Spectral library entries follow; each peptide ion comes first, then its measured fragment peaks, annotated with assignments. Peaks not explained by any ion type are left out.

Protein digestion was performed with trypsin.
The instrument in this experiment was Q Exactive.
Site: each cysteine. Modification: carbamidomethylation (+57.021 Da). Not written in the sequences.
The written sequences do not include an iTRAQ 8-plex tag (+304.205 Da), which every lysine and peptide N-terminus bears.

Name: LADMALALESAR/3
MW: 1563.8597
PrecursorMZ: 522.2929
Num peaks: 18
104.0531 440 immonium M
112.0867 82 immonium R-NH3
157.1333 288 int. AL-CO
158.0924 92 y1-NH3
175.1190 286 y1
185.1286 196 int. AL
316.1627 91 y3-NH3
333.1866 186 y3
418.2922 420 b1
462.2296 327 y4
489.3292 77 b2
575.3110 413 y5
604.3550 999 b3
646.3505 624 y6
735.3875 391 b4
759.4262 198 y7
806.4305 407 b5
830.4634 75 y8
Est. probability: 99%

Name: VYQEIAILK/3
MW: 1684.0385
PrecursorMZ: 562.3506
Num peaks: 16
101.0710 162 immonium Q
102.0552 214 immonium E
136.0754 416 immonium Y
258.1079 103 int. QE
292.1283 117 int. YQ
305.2091 211 cleaved tag
404.2772 666 b1
451.3139 999 y1
564.3981 472 y2
567.3403 248 b2
677.4818 160 y3
695.4034 290 b3
748.5187 172 y4
824.4418 686 b4
937.5201 140 b5
1008.5699 224 b6
Est. probability: 99%

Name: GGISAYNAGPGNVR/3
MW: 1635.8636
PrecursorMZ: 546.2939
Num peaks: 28
127.0863 76 int. GP-CO
136.0756 999 immonium Y
155.0812 43 int. GP
158.0923 67 y1-NH3
159.0759 37 int. SA
175.1188 237 y1
269.1234 110 int. PGN
271.6560 108 y5(2+)
274.1868 34 y2
278.1123 46 int. YN
362.2310 120 b1
391.2577 28 a2
419.2515 489 b2
445.2514 122 y4
504.3388 157 a3
525.2764 30 y5-NH3
532.3353 214 b3
542.3051 345 y5
582.2978 75 y6-NH3
599.3254 465 y6
601.3585 354 b4-H2O
619.3678 256 b4
662.4084 42 a5
670.3626 285 y7
672.3911 107 b5-H2O
690.4030 275 b5
784.4021 120 y8
853.4598 72 b6
Est. probability: 99%